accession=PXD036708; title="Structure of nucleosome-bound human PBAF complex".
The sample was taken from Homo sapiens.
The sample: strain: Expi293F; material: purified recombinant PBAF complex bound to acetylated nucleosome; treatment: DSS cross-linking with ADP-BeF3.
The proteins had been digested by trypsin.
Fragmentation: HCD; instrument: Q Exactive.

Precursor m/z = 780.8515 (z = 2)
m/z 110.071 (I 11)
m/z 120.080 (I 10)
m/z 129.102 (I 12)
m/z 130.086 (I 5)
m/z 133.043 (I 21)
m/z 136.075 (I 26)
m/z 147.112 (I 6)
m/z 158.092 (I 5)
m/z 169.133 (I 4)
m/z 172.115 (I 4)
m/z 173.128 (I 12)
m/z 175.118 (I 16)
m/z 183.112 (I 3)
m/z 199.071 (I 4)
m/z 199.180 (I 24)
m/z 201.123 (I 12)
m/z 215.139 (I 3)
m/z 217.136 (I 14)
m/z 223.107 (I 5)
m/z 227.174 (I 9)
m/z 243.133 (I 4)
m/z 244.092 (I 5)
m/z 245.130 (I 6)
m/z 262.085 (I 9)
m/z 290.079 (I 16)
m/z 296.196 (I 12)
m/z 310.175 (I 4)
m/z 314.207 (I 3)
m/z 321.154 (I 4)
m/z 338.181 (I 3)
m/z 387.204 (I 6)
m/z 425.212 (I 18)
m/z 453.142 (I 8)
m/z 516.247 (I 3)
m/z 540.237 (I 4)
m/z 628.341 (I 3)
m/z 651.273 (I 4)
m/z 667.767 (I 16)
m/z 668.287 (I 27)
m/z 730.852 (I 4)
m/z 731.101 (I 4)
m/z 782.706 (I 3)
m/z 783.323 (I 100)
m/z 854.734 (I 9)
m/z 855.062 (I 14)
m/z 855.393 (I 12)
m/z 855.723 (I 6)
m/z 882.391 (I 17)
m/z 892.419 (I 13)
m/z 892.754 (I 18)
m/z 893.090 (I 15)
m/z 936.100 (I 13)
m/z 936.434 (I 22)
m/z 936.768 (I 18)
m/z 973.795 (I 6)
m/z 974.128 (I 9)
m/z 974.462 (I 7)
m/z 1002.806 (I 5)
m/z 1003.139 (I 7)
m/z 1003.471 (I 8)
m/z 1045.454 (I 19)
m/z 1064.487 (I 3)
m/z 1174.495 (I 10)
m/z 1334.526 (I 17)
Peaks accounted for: 175.118: y1 +R; 338.181: y2 +Y; 425.212: y3 +S; 540.237: y4 +D; 783.323: y6 +DQ; 882.391: y7 +V; 1045.454: y8 +Y; 1174.495: y9 +E; 1334.526: y10 +C[Carbamidomethyl]; 667.767: y10(2+); 227.174: b2 +LI; 387.204: b3 +C[Carbamidomethyl]; 516.247: b4 +E; 158.092: y1-NH3; 321.154: y2-NH3; 651.273: y5-NH3; 199.180: a2; 244.092: int DQ; 262.085: int C[Carbamidomethyl]E-CO; 290.079: int C[Carbamidomethyl]E; 453.142: int C[Carbamidomethyl]EY; 133.043: immonium C(cam); 136.075: immonium Y
Leading candidate: LIC[Carbamidomethyl]EYVDQDSYR - 99%
Precursor error: -2.7 ppm | Matched intensity: 50% | Bonds covered: 9 of 11 | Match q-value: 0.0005 | Source protein: AT-rich interactive domain-containing protein 2 (ARID2, Q68CP9) | Residues: 390-401 | Peptide ends: one end was not made by the enzyme | Order not shown by the fragments: D7-Q8